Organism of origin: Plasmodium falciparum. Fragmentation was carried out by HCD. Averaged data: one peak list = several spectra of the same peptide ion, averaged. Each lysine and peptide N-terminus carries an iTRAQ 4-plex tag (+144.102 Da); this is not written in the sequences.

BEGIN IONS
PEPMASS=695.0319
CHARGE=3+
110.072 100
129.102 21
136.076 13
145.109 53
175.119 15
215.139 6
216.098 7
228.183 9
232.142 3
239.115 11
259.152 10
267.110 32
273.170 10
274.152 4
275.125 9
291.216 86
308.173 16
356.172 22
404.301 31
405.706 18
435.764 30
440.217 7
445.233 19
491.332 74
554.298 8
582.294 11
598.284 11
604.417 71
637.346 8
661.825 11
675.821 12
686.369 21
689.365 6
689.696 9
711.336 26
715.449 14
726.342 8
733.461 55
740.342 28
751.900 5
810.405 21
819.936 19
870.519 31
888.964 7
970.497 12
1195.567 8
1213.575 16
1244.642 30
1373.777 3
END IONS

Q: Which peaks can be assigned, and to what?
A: 291.216 y1 +K, 404.301 y2 +L, 491.332 y3 +S, 604.417 y4 +I, 733.461 y5 +E, 870.519 y6 +H, 435.764 y6^2+, 637.346 y10^2+, 819.936 y13^2+ +HEV, 308.173 b1 +Y, 445.233 b2 +H, 582.294 b3 +H, 711.336 b4 +E, 356.172 b4^2+, 810.405 b5 +V, 405.706 b5^2+, 1213.575 b9, 675.821 b10^2+ +H, 740.342 b11^2+ +E, 715.449 y5-H2O, 440.217 b6-H2O^2+, 1195.567 b9-H2O, 598.284 b9-H2O^2+, 554.298 a3, 689.365 prec-NH3^3+, 216.098 int(SQ), 239.115 int(HE-CO), 267.110 int(HE), 275.125 int(HH), 110.072 H immonium, 136.076 Y immonium, 145.109 tag ion, 689.696 prec-NH3^3+ isotope

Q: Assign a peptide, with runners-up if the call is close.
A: YHHEVSTSQHEISLK
Estimated probability: 99%
Other possibilities: none in contention

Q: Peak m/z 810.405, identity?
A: m/z: 810.405 | Ion: b5 | Description: the first 5 residues (YHHEV), charge 1+

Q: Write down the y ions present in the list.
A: y1, y2, y3, y4, y5, y6, y10 and y13.

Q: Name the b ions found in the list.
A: b1, b2, b3, b4, b5, b9, b10 and b11.